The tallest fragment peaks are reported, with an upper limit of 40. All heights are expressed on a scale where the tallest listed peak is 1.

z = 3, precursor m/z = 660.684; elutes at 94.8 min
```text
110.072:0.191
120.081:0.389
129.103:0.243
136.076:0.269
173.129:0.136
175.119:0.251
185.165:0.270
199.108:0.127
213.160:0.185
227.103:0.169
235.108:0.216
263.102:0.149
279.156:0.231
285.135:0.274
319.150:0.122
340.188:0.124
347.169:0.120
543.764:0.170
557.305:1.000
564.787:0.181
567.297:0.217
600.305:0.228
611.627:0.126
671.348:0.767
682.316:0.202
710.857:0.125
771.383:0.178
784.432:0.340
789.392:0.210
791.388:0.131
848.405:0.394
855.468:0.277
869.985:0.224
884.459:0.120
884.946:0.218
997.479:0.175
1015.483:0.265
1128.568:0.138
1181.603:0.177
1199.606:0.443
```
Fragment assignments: 129.103: y1-H2O | 136.076: imm(Y) | 185.165: a2 | 213.160: b2 | 710.857: y12 2+ | 884.459: y15 2+
Ranking: {"VLYAIVASETSIWDREK": "uncertain, 60%"}
Likely interfering peptide: EDFQRIPELAINPLGDR, 3+, precursor 661.68. Ions: 175.119: y1 | 347.169: y3 | 557.305: y5 | 671.348: y6 | 784.432: y7 | 789.392: b6 | 855.468: y8 | 1015.483: b8 | 1128.568: b9 | 1199.606: b10

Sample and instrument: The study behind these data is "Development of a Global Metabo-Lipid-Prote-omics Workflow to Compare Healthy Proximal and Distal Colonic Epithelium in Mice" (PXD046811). The sample originates from Mus musculus. Conditions of this sample: genotype: wild type; health: healthy. Digestion protease: trypsin. Spectra were acquired by HCD fragmentation; the instrument was Q Exactive HF-X.